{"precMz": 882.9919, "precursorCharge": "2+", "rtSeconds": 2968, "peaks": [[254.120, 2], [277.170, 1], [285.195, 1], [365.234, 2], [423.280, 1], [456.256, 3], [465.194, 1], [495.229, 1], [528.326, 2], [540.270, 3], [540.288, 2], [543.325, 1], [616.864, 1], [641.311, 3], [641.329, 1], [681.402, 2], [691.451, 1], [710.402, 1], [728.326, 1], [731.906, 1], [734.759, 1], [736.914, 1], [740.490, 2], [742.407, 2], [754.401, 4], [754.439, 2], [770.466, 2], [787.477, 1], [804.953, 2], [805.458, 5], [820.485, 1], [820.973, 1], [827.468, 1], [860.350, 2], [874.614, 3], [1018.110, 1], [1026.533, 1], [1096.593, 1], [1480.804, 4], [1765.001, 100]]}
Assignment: GVKPSSLASAIITYTEK [0.90]
Elemental formula: C79H133N19O26
Error: +1.3 ppm
Matched intensity: 15%
Bonds covered: 7 of 16
Order not fixed by the main ion series: G1-V2, P4-L7, A8-S9, A10-I11, Y14-K17
Identified fragments:
540.270 → y4
641.311 → y5
754.401 → y6
1096.593 → y10
1480.804 → y14
804.953 → y15^2
285.195 → b3
827.468 → b9
540.288 → y10-NH3^2
731.906 → y14-H2O^2
736.914 → b15-NH3^2

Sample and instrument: Taxonomy: Arabidopsis thaliana. Proteolysis was carried out with trypsin. Fragmentation: CID; instrument: timsTOF Pro.